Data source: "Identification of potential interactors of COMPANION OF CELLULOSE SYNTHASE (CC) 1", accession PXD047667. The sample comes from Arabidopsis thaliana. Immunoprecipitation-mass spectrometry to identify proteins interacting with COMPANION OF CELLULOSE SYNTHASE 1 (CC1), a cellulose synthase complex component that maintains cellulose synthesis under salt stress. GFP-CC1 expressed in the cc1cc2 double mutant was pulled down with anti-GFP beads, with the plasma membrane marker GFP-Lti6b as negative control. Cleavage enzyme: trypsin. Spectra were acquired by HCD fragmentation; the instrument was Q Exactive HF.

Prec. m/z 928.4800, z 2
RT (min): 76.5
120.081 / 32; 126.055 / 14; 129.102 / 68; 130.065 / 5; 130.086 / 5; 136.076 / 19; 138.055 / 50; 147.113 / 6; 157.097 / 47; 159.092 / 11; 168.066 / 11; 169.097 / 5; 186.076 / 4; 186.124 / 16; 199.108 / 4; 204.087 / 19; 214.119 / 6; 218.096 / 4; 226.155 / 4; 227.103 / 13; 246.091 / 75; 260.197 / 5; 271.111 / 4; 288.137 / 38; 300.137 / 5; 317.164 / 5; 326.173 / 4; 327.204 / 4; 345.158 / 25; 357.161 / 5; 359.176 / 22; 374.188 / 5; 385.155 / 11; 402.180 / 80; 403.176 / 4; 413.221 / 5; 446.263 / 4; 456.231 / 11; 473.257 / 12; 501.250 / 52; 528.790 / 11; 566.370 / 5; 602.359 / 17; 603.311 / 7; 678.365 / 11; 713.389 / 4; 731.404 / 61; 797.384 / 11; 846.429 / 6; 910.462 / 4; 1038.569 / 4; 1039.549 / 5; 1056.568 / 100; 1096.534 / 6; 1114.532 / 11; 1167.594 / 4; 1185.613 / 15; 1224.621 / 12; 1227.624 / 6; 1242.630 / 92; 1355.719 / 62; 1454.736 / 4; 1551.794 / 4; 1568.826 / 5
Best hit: [+43.0058]-IMNVLGEPIDERGEIK - good, 90%
Theoretical neutral mass: 1854.9509 Da
Error: -3.0 ppm
Backbone bonds with an ion: 13 of 15
Measured neutral mass: 1854.945 Da
Order not shown by the fragments: P8-I9, G13-E14
Fragment matches:
147.113,y_1
260.197,y_2
446.263,y_4
602.359,y_5
731.404,y_6
846.429,y_7
1056.568,y_9
528.790,y_9++
1185.613,y_10
1242.630,y_11
1355.719,y_12
678.365,y_12++
1568.826,y_14
157.097,b_1
288.137,b_2
402.180,b_3
501.250,b_4
130.086,y_1-NH3
713.389,y_6-H2O
1039.549,y_9-NH3
1167.594,y_10-H2O
1224.621,y_11-H2O
1551.794,y_14-NH3
385.155,b_3-NH3
129.102,a_1
374.188,a_3
473.257,a_4
186.124,internal NV-CO
199.108,internal EP-CO
214.119,internal NV
218.096,internal MN-CO
227.103,internal EP
246.091,internal MN
326.173,internal PID
327.204,internal NVL
345.158,internal MNV